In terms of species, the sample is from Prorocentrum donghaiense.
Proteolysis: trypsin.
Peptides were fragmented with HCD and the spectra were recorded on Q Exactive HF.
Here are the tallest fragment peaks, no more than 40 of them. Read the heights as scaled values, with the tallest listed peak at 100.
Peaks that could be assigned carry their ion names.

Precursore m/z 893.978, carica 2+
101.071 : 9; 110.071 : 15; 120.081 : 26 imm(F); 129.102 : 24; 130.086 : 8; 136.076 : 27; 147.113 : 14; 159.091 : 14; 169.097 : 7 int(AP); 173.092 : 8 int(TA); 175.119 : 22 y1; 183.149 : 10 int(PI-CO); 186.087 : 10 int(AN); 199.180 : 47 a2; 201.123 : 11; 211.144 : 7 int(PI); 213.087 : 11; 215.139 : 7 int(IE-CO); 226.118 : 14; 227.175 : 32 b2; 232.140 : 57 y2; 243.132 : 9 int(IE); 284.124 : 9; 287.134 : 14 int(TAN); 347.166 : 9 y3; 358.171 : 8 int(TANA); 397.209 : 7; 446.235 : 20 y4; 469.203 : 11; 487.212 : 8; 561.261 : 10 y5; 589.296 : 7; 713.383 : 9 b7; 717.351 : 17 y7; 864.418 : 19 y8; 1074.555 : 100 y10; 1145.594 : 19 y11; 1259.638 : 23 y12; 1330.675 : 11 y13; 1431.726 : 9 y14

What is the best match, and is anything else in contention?
LIETANAPIFGVDVDGR
How sure: 0.90
Lower-ranked matches: none close

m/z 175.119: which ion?
Ion: y1. m/z: 175.119. Corresponds to the last residue (R), charge 1+.